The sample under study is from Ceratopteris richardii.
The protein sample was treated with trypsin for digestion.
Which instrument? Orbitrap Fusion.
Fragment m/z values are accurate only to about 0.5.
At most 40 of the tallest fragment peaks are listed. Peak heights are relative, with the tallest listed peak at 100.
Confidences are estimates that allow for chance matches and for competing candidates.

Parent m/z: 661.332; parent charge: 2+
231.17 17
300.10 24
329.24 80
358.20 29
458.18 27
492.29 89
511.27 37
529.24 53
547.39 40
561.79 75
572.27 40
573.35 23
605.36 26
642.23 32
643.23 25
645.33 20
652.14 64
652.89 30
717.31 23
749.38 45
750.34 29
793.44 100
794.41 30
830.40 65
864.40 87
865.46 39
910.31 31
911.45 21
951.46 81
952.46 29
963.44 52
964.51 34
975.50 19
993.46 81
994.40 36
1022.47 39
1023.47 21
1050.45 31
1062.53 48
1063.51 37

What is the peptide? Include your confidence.
DLAASAMGIYGPR (almost certain)

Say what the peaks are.
329.24 = y3, 492.29 = y4, 605.36 = y5, 793.44 = y7, 864.40 = y8, 951.46 = y9, 1022.47 = y10, 547.39 = y11++, 300.10 = b3, 458.18 = b5, 529.24 = b6, 717.31 = b8, 830.40 = b9, 993.46 = b10, 1050.45 = b11, 645.33 = y6-NH3, 511.27 = b6-H2O, 975.50 = b10-H2O, 652.14 = p-H2O++, 794.41 = y7 M+1, 865.46 = y8 M+1, 952.46 = y9 M+1, 994.40 = b10 M+1, 1023.47 = y10 M+1